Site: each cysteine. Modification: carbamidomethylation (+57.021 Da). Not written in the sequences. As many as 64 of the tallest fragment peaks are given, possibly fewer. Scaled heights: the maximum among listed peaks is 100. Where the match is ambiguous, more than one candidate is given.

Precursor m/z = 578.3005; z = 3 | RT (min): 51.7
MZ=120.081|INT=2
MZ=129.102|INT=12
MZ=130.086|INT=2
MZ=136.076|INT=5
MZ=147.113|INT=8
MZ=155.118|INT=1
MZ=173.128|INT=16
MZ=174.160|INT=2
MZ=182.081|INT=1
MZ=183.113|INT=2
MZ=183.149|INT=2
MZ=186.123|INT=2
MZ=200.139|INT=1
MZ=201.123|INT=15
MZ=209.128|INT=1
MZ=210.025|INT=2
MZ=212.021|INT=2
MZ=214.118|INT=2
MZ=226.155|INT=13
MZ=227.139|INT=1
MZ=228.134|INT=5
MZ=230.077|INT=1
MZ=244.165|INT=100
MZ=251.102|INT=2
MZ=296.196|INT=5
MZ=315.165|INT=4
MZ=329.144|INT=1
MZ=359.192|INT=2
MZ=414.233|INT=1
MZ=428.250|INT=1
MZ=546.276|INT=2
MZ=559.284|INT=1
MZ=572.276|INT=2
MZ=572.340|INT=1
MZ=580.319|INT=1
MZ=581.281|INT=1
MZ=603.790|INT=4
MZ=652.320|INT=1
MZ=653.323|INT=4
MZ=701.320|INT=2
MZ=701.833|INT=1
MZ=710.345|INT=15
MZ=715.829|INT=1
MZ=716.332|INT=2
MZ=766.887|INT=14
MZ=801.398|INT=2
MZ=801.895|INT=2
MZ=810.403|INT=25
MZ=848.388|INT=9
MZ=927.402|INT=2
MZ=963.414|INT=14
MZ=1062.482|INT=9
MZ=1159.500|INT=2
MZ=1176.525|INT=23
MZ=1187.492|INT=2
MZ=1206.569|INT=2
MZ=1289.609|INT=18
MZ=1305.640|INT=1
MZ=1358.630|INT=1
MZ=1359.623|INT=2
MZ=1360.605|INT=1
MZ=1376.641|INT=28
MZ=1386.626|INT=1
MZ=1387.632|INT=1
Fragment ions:
- y1 +K, 147.113
- y2 +P, 244.165
- y3 +D, 359.192
- y9^2, 546.276
- y10 +D, 1206.569
- y10^2, 603.790
- y11 +V, 1305.640
- y11^2, 653.323
- y12^2 +N, 710.345
- y13^2 +I, 766.887
- y14^2 +S, 810.403
- b2 +IS, 201.123
- b4 +IN, 428.250
- y1-H2O, 129.102
- y1-NH3, 130.086
- y2-H2O, 226.155
- y2-NH3, 227.139
- y12-NH3^2, 701.833
- y14-H2O^2, 801.398
- y14-NH3^2, 801.895
- b2-H2O, 183.113
- b3-H2O, 296.196
- a2, 173.128
- int NV-CO, 186.123
- int IN-CO, 200.139
- int NV, 214.118
- int IN, 228.134
- int SIN, 315.165
- int NVD, 329.144
- int SINV, 414.233
- imm. F, 120.081
Suggested sequence: ISINVDFERSNVDPK
How sure: almost certain
Mods: none
Theoretical neutral mass: 1731.8792 Da
Precursor mass error: +0.3 ppm
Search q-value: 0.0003
Protein match: Agglutinin-like protein 3 (ALS3, Q59L12)
Residues: 167-181
Protein's organism: Candida albicans
Neutral mass: 1731.880 Da
Stretches of unproven order: F7-V12

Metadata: The analysed material came from Candida albicans. Sample conditions: strain: SC5314; material: biofilm-derived extracellular vesicles; medium: RPMI 1640 with HEPES; time: 48 h biofilm growth. Proteins were cut into peptides with trypsin. Data were collected on Q Exactive HF.